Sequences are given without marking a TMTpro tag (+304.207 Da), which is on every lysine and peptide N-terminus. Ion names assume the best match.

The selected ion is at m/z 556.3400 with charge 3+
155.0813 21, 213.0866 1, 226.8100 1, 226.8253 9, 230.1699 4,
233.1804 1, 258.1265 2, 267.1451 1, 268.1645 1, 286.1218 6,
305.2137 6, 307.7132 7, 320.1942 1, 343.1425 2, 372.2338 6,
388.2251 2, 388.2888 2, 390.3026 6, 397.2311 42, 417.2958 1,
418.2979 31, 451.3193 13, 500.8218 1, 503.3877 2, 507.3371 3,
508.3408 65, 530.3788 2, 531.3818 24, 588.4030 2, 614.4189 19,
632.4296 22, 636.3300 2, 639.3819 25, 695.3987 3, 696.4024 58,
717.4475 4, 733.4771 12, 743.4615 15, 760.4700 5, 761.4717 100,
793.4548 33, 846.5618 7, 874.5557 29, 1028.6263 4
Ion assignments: 761.4717 b4; 508.3408 y2; 696.4024 y4; 397.2311 y5^2+; 793.4548 y5; 418.2979 b1; 874.5557 b5; 639.3819 y3; 531.3818 b2; 632.4296 b3; 155.0813 internal-PG; 614.4189 b3-18; 743.4615 b4-18; 451.3193 y1; 733.4771 a4; 846.5618 a5; 390.3026 a1; 286.1218 internal-PGM; 305.2137 cleaved tag; 1028.6263 b7; 343.1425 internal-PGMG; 503.3877 a2; 268.1645 internal-LPG; 320.1942 y3^2+
Best match: LLTELPGMGK
Estimated confidence: 0.99
Intensity explained: 90% | Bond coverage: 9 of 9 | Source protein: Small ribosomal subunit protein uS4B (rpsD2, Q6MIP0) | Taxon: Bdellovibrio bacteriovorus | Neutral mass: 1665.998 Da

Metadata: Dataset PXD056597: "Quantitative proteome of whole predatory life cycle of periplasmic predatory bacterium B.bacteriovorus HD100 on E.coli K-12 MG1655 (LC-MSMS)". Species: Bdellovibrio bacteriovorus HD100. Recorded for this sample: strain: HD100 and K-12 MG1655; material: cell pellet; genotype: wild type; medium: Ca/HEPES buffer. The digesting enzyme was trypsin. Acquisition was done on Orbitrap Fusion Lumos.